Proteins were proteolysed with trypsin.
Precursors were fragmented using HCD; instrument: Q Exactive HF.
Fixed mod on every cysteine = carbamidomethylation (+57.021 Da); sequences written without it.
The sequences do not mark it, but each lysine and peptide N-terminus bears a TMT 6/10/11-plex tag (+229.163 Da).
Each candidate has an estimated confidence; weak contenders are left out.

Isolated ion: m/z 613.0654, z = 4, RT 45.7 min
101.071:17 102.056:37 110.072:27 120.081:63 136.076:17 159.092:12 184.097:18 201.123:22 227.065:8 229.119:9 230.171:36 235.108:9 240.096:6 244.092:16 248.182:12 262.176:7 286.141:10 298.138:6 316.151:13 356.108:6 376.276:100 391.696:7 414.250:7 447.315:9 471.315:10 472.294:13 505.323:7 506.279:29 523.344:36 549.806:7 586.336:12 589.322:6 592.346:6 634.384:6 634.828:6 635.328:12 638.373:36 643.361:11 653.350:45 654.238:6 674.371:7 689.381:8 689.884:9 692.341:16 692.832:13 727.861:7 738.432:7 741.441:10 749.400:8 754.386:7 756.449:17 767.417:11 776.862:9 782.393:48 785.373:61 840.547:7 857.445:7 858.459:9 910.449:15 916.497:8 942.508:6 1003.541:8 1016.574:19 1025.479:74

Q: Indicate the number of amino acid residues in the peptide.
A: 16 amino acid residues.

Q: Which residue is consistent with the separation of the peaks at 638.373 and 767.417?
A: Gap 129.044: glutamate (E), residue mass 129.043.

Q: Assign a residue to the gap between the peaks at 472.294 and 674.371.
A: It works out to 202.077, which fits tryptophan (W) with oxidation (residue mass 202.074).

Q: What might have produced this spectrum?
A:
1) IEW(ox)LESHQDADIEDFK [good]

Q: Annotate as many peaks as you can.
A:
101.07 → immonium Q
102.06 → immonium E
110.07 → immonium H
120.08 → immonium F
159.09 → immonium W
230.17 → whole tag
262.18 → y2^2
376.28 → y1
472.29 → b2
523.34 → y2
634.83 → b8^2
638.37 → y3
674.37 → b3
692.34 → b9^2
727.86 → b10^2
749.40 → y4-H2O
767.42 → y4
776.86 → b11-NH3^2
785.37 → b11^2
916.50 → b5

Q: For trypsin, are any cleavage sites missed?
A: Count: 0.

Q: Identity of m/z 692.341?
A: Identity of m/z 692.341: b9^2 - the first 9 residues (IEWLESHQD), charge 2+.

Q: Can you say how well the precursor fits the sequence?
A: The computed m/z is 613.0626; the error is therefore +4.5 ppm.